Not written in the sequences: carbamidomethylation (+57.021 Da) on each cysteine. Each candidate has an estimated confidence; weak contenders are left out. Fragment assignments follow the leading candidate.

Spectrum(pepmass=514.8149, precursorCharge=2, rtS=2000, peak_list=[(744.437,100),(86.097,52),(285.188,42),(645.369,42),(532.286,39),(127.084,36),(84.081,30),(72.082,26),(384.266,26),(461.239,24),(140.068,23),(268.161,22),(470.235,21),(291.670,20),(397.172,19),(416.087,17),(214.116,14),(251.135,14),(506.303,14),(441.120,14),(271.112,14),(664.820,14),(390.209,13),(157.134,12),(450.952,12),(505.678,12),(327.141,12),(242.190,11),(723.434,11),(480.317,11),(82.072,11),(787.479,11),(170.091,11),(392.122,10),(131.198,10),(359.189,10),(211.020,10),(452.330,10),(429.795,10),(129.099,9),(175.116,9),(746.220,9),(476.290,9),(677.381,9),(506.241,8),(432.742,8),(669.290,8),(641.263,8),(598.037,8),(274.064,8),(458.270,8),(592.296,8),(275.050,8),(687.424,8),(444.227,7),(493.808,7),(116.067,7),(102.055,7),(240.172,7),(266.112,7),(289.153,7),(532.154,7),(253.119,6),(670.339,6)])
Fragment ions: {"y_1 +R": 175.116, "y_3 +TN": 390.209, "y_4 +A": 461.239, "y_5 +A": 532.286, "y_6 +I": 645.369, "y_7 +V": 744.437, "y_8^2 +K[Carbamyl]": 458.270, "b_2 +IK[Carbamyl]": 285.188, "b_3 +V": 384.266, "y_4-NH3": 444.227, "b_2-NH3": 268.161, "b_4-NH3": 480.317, "b_4-H2O^2": 240.172, "b_7-NH3": 723.434, "precursor-NH3^2": 506.303, "V immonium": 72.082, "L/I immonium": 86.097}
Candidate peptides:
#1 IK[Carbamyl]VIAATNR	very likely, 90%
Modifications: carbamylation on K2 | Calculated monoisotopic mass: 1027.6138 Da | Intensity explained: 45% | Bonds covered: 7 of 8 | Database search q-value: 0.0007 | Protein: 26S protease regulatory subunit 6A-A-like protein (L484_000857, W9RKL9) | Protein positions: 68-76 | Observed mass: 1027.615 Da

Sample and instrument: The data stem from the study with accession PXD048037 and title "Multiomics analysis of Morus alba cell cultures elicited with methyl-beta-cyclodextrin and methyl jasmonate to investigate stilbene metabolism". The analysed material came from Morus alba. The proteins were cleaved with trypsin. Measured on 6550 iFunnel Q-TOF LC/MS (CID).